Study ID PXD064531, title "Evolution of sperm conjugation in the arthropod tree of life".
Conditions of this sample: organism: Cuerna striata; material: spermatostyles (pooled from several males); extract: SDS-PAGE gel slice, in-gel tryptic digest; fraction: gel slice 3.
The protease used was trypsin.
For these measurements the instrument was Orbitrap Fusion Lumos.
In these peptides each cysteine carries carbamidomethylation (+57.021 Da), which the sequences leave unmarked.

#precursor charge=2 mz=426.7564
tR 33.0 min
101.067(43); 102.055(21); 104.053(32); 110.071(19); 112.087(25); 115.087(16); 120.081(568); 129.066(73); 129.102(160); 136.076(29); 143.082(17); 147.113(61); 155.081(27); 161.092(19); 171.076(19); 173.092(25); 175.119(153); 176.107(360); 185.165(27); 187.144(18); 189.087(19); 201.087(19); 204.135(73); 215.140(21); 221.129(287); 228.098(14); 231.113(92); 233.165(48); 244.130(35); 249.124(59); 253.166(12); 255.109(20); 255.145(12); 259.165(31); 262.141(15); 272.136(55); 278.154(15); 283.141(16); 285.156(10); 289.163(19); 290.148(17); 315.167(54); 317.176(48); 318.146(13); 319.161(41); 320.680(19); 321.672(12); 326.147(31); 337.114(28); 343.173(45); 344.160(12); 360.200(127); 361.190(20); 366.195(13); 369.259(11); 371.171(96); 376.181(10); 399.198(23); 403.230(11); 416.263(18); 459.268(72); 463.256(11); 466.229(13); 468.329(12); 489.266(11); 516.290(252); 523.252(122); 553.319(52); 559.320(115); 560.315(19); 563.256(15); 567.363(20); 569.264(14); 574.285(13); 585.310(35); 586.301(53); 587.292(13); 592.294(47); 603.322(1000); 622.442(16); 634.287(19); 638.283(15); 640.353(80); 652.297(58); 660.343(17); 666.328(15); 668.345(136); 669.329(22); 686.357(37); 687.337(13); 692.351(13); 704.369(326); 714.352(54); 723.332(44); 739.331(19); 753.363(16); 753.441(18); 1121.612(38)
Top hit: VLSHIQR
ID confidence: strong
Mods: none
Monoisotopic mass: 851.4977 Da
Mass error: +0.6 ppm
Matched intensity: 7%
Order taken from the database: I5-Q6
Ions assigned: Imm-H 110.071; Imm-R-NH3 112.087; y1 175.119; a2 185.165; y5^2 320.680; y3 416.263; y4 553.319; y5 640.353; y6 753.441
Probable co-eluting peptide: FTSGVANR, 2+, precursor 426.22. Ions: b2 249.124; y2 289.163; y3 360.200; y4 459.268; y5 516.290; y6 603.322; y7 704.369